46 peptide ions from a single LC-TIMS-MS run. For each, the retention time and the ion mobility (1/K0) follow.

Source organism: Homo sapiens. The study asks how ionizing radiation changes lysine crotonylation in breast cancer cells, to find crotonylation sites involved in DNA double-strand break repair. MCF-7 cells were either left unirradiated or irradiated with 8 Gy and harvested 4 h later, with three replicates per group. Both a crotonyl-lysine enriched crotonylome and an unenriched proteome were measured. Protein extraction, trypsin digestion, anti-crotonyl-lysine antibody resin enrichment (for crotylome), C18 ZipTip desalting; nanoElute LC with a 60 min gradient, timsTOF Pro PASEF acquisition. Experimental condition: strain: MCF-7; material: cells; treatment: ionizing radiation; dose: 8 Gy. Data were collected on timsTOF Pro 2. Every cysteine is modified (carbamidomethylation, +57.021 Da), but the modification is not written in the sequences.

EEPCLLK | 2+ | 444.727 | 25.0 min | 0.822
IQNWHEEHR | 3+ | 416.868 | 10.9 min | 0.731
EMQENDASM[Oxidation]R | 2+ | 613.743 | 10.5 min | 0.889
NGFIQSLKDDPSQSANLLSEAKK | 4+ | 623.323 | 37.1 min | 0.930
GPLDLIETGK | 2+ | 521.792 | 33.0 min | 0.879
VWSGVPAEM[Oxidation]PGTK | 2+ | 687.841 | 30.9 min | 0.968
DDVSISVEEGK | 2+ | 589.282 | 24.5 min | 0.886
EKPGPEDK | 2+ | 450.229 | 4.4 min | 0.774
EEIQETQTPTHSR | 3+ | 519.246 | 11.7 min | 0.837
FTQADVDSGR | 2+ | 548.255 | 15.7 min | 0.866
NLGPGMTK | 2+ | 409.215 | 16.7 min | 0.760
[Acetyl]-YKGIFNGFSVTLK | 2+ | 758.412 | 53.5 min | 1.052
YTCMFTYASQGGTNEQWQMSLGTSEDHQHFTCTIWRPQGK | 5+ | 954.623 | 44.6 min | 1.125
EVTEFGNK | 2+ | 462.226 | 16.5 min | 0.795
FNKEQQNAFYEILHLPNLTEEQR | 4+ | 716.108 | 52.9 min | 0.949
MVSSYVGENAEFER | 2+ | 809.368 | 30.9 min | 1.045
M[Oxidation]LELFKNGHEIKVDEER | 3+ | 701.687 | 44.6 min | 0.915
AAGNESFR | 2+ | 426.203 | 12.0 min | 0.779
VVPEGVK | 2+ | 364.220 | 13.1 min | 0.734
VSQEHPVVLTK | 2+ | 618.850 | 16.9 min | 0.944
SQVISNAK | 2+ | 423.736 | 11.0 min | 0.789
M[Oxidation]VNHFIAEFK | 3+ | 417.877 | 30.5 min | 0.801
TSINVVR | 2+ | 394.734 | 19.5 min | 0.768
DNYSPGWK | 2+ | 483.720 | 22.6 min | 0.794
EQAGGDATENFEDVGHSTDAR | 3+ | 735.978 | 22.8 min | 0.960
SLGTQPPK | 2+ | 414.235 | 12.8 min | 0.775
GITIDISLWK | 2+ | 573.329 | 54.2 min | 0.904
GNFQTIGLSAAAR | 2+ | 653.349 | 34.1 min | 0.968
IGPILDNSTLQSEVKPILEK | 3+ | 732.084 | 47.9 min | 1.025
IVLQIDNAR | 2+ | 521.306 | 31.8 min | 0.890
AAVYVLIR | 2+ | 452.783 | 38.2 min | 0.830
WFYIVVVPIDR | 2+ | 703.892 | 59.0 min | 0.988
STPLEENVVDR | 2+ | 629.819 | 26.2 min | 0.935
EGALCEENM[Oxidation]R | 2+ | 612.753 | 12.9 min | 0.895
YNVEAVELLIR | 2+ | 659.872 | 43.1 min | 1.002
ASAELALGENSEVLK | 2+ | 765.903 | 36.1 min | 1.039
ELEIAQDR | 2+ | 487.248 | 21.8 min | 0.830
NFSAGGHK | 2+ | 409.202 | 9.7 min | 0.771
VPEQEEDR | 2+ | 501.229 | 11.0 min | 0.841
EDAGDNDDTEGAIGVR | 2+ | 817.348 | 21.4 min | 1.025
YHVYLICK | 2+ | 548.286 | 27.9 min | 0.884
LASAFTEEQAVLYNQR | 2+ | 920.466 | 40.0 min | 1.140
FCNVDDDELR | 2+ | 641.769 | 24.9 min | 0.948
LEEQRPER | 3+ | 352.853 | 10.4 min | 0.721
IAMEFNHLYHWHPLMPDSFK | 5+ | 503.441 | 46.3 min | 0.858
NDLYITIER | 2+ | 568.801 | 26.7 min | 0.890